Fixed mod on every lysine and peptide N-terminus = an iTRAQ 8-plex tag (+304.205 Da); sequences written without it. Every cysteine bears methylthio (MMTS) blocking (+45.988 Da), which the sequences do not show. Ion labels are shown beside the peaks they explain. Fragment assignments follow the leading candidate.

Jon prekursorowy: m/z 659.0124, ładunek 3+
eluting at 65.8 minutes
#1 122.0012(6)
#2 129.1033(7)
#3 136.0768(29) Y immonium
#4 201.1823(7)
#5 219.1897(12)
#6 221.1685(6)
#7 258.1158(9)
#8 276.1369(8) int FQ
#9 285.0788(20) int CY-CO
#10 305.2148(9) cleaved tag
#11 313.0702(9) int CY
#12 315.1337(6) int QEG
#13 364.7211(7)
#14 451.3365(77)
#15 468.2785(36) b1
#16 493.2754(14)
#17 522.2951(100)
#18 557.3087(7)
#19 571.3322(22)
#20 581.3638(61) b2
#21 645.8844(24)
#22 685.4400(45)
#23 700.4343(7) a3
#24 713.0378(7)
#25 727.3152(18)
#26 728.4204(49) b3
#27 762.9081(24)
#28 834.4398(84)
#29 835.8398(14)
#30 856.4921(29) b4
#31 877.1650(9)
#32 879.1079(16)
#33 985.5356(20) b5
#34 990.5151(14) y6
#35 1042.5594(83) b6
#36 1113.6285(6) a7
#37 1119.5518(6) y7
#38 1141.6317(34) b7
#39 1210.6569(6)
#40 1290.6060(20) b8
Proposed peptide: YLFQEGVCYAK, probability 99%
Matched intensity: 46%; Cleavages seen: 8 of 10; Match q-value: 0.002; Neutral mass: 1974.015 Da; Order not shown by the fragments: Y9-K11

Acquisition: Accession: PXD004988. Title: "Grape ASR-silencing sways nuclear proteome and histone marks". Sample from Vitis vinifera. Experimental condition: strain: 41B embryogenic cell line; material: nuclei of embryogenic suspension cells; medium: half-strength MS medium with glycerol, maltose and naphthoxyacetic acid; extract: NaCl fraction (nucleosolic proteins); itraq mix: wild type (4 channels) and VvMSA-RNAi (4 channels). Enzyme: trypsin. Measurements were performed with LTQ Orbitrap Velos as the instrument.